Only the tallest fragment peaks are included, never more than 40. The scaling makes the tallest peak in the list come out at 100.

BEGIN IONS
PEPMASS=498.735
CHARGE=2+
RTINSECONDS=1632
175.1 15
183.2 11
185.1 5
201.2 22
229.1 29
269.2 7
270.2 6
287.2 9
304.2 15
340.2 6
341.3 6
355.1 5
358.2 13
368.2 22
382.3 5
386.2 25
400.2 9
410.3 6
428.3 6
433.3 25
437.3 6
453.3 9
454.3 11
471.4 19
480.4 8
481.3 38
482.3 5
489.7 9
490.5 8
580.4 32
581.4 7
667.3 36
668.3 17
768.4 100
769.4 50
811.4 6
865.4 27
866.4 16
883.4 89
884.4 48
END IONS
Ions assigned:
175.1 y1 +R
304.2 y2 +E
433.3 y3 +E
580.4 y4 +F
667.3 y5 +S
768.4 y6 +T
883.4 y7 +D
229.1 b2 +ID
287.2 y2-NH3
865.4 y7-H2O
201.2 a2
489.7 p-H2O 2+
581.4 y4 M+1
668.3 y5 M+1
769.4 y6 M+1
884.4 y7 M+1
Potential peptides:
#1 IDTSFEER	very strong, 99%
PTMs: none
Chemical formula: C42H65N11O17
Explained intensity: 67%
Cleavages seen: 7 of 7
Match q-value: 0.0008
Order not shown by the fragments: none

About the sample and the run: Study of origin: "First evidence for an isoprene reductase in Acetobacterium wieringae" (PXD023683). Sample conditions: organism: enrichment culture (Acetobacterium wieringae and Comamonas sp.); material: cells; medium: H2/bicarbonate minimal medium; treatment: isoprene; time: 10 days. The proteins underwent trypsin digestion. How were the spectra acquired? On Orbitrap Fusion Lumos, using HCD. The fragment scans are low resolution (about ±0.5 m/z).